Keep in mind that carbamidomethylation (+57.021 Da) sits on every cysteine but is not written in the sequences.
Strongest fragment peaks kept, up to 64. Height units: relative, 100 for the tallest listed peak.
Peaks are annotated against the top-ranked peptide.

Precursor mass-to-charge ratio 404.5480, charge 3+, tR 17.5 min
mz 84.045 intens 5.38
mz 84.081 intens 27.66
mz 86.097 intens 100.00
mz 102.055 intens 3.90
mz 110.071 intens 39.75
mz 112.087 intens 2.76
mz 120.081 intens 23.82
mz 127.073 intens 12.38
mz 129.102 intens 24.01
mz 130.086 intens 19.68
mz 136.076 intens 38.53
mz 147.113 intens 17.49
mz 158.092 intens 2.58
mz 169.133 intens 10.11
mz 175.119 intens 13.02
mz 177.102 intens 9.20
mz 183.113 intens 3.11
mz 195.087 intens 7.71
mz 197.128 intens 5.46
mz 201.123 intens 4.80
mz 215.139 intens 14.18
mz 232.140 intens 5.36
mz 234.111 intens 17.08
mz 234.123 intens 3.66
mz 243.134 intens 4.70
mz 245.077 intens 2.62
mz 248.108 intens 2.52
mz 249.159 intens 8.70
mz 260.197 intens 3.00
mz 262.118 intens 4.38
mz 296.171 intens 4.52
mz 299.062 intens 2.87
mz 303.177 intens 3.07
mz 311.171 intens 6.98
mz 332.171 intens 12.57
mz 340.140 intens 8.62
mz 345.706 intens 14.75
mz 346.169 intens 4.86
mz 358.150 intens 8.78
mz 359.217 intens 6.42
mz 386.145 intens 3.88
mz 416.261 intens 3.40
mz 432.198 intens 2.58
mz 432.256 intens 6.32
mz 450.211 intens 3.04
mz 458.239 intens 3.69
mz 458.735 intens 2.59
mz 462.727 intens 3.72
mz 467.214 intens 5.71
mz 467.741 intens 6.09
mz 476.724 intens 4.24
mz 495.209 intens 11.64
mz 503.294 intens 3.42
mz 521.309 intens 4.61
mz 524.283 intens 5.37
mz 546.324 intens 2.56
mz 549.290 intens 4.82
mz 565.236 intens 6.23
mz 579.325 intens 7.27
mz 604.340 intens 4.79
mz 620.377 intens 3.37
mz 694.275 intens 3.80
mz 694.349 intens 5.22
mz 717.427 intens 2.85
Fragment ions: 147.113 = y1 +K | 260.197 = y2 +L | 521.309 = y4 +NF | 620.377 = y5 +V | 717.427 = y6 +P | 359.217 = y6^2 | 195.087 = b2 +HG | 358.150 = b3 +Y | 495.209 = b4 +H | 248.108 = b4^2 | 346.169 = b6^2 +PV | 476.724 = b8^2 +NF | 129.102 = y1-18 | 130.086 = y1-17 | 503.294 = y4-18 | 340.140 = b3-18 | 467.214 = a4 | 169.133 = int. PV-28 | 197.128 = int. PV | 234.123 = int. NF-28 | 262.118 = int. NF | 311.171 = int. PVN | 458.239 = int. PVNF | 84.081 = Imm-K-17 | 86.097 = Imm-L/I | 110.071 = Imm-H | 120.081 = Imm-F | 136.076 = Imm-Y
Top candidate: HGYHPVNFLK (confidence 0.99)
PTMs: none
Mass error: -2.1 ppm
Intensity explained: 65%
Cleavages seen: 7 of 9
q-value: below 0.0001
Order taken from the database: H1-G2, N7-F8

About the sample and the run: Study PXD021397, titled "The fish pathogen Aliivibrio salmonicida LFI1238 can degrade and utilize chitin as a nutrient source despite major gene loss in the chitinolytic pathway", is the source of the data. The sample was sourced from Aliivibrio salmonicida LFI1238. Enzymatic digestion was performed using trypsin. The instrument was Q Exactive, and the fragmentation method was HCD.